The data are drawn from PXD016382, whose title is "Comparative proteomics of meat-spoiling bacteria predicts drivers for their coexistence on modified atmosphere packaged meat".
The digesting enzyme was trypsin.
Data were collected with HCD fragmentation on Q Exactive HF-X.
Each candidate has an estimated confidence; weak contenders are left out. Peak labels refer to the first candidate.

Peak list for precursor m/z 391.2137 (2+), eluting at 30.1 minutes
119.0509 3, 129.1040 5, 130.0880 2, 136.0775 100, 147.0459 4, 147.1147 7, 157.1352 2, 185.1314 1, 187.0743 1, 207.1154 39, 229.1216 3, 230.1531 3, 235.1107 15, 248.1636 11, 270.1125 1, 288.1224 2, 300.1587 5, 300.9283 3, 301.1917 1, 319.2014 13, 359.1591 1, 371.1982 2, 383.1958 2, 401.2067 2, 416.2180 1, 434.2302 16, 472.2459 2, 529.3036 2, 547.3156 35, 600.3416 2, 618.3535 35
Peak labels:
mz,ion
147.1147,y1
248.1636,y2
319.2014,y3
434.2302,y4
547.3156,y5
618.3535,y6
235.1107,b2
129.1040,y1-H2O
130.0880,y1-NH3
230.1531,y2-H2O
301.1917,y3-H2O
416.2180,y4-H2O
529.3036,y5-H2O
600.3416,y6-H2O
207.1154,a2
157.1352,internal-AI-CO
185.1314,internal-AI
187.0743,internal-DA
229.1216,internal-ID
270.1125,internal-DAT-H2O
288.1224,internal-DAT
300.1587,internal-AID
371.1982,internal-AIDA
401.2067,internal-IDAT
136.0775,immonium Y
Proposed peptide: YAIDATK
P(correct): 99%
Chemical formula: C35H56N8O12
Theoretical neutral mass: 780.4018 Da
Mass error: +14.2 ppm
Intensity explained: 95%
Bonds covered: 6 of 6
Observed mass: 780.413 Da
Order not fixed by the main ion series: none